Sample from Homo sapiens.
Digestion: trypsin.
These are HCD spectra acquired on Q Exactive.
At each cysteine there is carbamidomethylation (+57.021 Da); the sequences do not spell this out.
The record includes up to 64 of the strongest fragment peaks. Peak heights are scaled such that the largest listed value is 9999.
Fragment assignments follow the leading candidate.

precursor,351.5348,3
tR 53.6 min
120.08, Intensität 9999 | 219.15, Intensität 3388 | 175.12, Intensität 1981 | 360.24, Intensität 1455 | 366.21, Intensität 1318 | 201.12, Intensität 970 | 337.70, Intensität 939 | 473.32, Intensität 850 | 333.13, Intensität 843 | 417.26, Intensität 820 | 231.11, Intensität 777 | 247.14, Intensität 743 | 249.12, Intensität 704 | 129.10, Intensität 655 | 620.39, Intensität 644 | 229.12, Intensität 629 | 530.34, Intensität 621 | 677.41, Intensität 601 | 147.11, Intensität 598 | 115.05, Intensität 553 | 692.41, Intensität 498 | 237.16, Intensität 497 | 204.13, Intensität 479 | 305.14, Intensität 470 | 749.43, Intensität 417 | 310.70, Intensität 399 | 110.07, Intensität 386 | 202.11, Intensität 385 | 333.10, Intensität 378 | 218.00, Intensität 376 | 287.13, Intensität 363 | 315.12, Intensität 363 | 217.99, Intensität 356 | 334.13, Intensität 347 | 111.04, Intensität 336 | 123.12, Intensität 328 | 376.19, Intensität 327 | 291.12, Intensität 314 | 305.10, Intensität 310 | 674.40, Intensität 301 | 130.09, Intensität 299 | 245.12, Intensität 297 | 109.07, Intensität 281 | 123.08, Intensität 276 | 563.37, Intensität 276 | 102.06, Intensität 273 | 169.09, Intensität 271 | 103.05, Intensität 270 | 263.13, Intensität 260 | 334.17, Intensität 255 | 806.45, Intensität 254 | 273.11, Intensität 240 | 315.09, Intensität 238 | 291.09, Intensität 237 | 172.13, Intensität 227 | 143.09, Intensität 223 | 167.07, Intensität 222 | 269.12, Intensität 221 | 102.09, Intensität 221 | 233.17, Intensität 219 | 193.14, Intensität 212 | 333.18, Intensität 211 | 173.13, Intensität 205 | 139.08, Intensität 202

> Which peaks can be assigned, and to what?
120.08 imm F | 219.15 a2 | 175.12 y1 | 201.12 int(VE-CO) | 417.26 y2 | 247.14 b2 | 229.12 int(VE) | 530.34 y3 | 677.41 y4 | 376.19 b3 | 102.06 imm E | 806.45 y5

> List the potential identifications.
* FVEFLK(gg)R [98%]